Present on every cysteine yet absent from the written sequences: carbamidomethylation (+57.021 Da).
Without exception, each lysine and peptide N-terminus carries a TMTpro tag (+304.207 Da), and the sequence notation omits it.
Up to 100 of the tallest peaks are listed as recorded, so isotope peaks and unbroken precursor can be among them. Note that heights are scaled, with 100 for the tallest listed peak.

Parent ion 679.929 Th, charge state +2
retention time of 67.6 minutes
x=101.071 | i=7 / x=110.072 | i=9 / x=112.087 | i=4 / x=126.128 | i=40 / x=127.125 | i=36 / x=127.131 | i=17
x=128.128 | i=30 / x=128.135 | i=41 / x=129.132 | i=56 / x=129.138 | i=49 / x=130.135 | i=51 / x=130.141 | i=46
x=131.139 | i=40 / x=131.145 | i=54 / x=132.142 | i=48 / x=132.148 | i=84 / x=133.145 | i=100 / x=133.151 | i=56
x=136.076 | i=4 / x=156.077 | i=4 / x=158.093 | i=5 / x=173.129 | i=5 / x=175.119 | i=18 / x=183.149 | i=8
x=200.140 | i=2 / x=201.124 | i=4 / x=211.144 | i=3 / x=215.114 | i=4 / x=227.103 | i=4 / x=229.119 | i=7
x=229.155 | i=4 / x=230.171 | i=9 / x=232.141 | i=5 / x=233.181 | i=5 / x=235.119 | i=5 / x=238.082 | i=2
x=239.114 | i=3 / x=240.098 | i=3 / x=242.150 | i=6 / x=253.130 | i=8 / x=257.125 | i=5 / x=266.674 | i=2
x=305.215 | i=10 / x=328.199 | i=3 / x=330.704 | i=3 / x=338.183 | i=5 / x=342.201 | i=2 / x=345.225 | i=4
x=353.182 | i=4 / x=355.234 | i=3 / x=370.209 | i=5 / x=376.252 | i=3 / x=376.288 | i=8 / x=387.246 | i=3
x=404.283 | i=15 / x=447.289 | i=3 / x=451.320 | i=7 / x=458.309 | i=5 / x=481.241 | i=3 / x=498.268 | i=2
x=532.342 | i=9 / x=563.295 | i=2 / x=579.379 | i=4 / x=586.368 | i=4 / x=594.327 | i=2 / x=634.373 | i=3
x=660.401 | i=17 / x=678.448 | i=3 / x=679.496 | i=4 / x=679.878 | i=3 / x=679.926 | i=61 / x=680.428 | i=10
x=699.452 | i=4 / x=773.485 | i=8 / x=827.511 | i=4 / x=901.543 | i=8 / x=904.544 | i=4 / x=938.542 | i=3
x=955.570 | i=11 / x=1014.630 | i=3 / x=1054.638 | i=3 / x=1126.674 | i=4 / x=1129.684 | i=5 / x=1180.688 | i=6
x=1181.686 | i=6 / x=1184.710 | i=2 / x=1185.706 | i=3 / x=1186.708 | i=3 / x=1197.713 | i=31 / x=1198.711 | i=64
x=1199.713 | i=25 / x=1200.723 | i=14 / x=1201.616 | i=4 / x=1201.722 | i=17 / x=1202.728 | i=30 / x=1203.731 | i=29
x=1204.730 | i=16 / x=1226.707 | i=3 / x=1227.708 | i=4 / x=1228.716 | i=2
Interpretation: VQQIQLLGR (prob. 0.99)
Modifications: only the fixed ones | Molecular formula: C54[13C]7H108N16[15N]2O16 | Calculated mass: 1357.8366 Da | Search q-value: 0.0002 | Source protein: Golgi-associated PDZ and coiled-coil motif-containing protein (GOPC, Q9HD26) | Position in protein: 218-226 | Order not shown by the fragments: none
Annotation: 101.071 [imm. Q], 112.087 [imm. R-NH3], 126.128 [reporter ion], 127.125 [reporter ion], 127.131 [reporter ion], 128.128 [reporter ion], 128.135 [reporter ion], 129.132 [reporter ion], 129.138 [reporter ion], 130.135 [reporter ion], 130.141 [reporter ion], 131.139 [reporter ion], 131.145 [reporter ion], 132.142 [reporter ion], 132.148 [reporter ion], 133.145 [reporter ion], 133.151 [reporter ion], 158.093 [y1-NH3+], 175.119 [y1+], 215.114 [y2-NH3+], 232.141 [y2+], 305.215 [intact tag], 328.199 [y3-NH3+], 345.225 [y3+], 355.234 [int(IQL)], 370.209 [int(QQI)], 376.288 [a1+], 404.283 [b1+], 458.309 [y4+], 498.268 [int(QQIQ)], 532.342 [b2+], 586.368 [y5+], 660.401 [b3+], 679.926 [p++], 680.428 [p++ isotope], 699.452 [y6+], 773.485 [b4+], 827.511 [y7+], 901.543 [b5+], 938.542 [y8-NH3+], 955.570 [y8+], 1014.630 [b6+]

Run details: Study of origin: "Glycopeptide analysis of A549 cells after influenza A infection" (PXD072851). Sample conditions: organism: Homo sapiens; influenza A virus; strain: A549; material: cells; fraction: F13. Proteolysis: trypsin. For these spectra the fragmentation method was HCD.